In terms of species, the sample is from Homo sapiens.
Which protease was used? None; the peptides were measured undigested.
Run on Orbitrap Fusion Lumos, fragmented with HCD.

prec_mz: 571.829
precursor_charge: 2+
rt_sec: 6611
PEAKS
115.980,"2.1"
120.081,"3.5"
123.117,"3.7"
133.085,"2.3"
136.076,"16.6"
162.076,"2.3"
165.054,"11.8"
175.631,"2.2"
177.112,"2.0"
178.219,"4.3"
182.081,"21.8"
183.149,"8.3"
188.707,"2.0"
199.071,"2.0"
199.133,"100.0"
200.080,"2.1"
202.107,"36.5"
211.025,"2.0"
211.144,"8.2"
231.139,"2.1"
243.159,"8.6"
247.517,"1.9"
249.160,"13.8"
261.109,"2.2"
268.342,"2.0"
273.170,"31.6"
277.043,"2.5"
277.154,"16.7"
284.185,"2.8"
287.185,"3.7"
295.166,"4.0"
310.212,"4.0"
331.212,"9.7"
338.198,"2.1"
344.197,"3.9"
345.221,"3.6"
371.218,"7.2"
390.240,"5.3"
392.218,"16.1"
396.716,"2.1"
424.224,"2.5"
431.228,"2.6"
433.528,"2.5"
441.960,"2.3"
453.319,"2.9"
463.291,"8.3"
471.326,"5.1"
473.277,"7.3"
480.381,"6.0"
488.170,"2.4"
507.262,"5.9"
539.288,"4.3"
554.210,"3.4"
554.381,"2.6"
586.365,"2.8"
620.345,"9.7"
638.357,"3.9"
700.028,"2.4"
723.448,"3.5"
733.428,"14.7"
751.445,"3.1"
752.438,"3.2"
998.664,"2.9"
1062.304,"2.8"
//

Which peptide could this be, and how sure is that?
IYILTFPLY (confidence 0.99)

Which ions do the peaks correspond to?
120.081 imm F | 136.076 imm Y | 182.081 y(1)+ | 249.160 a(2)+ | 277.154 b(2)+ | 295.166 y(2)+ | 390.240 b(3)+ | 392.218 y(3)+ | 539.288 y(4)+ | 586.365 b(5)-H2O+ | 723.448 a(6)+ | 733.428 b(6)-H2O+ | 751.445 b(6)+

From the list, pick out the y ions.
y1, y2, y3 and y4.

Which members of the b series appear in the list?
b2, b3 and b6.

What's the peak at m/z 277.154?
m/z 277.154 is due to b(2)+, that is, the first 2 residues (IY), charge 1+.